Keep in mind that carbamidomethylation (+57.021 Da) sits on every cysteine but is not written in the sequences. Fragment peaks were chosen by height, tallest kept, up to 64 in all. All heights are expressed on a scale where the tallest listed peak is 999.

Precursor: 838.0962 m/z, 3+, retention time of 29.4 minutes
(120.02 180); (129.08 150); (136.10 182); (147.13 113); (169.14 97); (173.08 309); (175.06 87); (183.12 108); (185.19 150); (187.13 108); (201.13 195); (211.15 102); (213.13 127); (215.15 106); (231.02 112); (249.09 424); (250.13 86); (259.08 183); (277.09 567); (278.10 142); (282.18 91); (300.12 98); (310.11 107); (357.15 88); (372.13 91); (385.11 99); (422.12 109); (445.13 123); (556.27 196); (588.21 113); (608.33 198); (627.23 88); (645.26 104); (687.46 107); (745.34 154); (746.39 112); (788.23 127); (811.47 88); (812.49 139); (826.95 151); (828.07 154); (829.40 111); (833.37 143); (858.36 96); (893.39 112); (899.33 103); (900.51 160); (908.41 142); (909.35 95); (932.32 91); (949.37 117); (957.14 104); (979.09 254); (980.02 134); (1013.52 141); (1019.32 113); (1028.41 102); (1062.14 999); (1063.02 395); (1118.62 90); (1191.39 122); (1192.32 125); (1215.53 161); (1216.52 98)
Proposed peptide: EFIPLLFHHYPVSVTYCVYK
Match probability: 0.99
Other possibilities: none found
Formula: C123H174N26O29S; Source protein: Exosome complex component RRP45 (Rrp45, Q8T4A9); Protein's organism: Drosophila melanogaster
Fragment assignments: immonium F at 120.02; y_1-H2O+ at 129.08; immonium Y at 136.10; y_1+ at 147.13; a_2+ at 249.09; b_2-H2O+ at 259.08; b_2+ at 277.09; y_2+ at 310.11; b_3-H2O+ at 372.13; y_10++ at 608.33; y_13++ at 826.95; y_6+ at 833.37; y_14++ at 900.51; y_7+ at 932.32; y_15++ at 957.14; y_16++ at 1013.52; y_8+ at 1019.32; y_17++ at 1062.14; y_9+ or y_18++ at 1118.62; y_19++ at 1192.32; y_10+ at 1215.53; y_10+ M+1 at 1216.52

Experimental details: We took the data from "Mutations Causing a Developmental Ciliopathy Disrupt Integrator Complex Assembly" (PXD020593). The study covers Drosophila melanogaster and Homo sapiens. Conditions of this sample: strain: S2. The protease used was trypsin. Acquisition was done on Orbitrap Fusion. Low-resolution MS/MS; allow 0.5 m/z on fragment masses.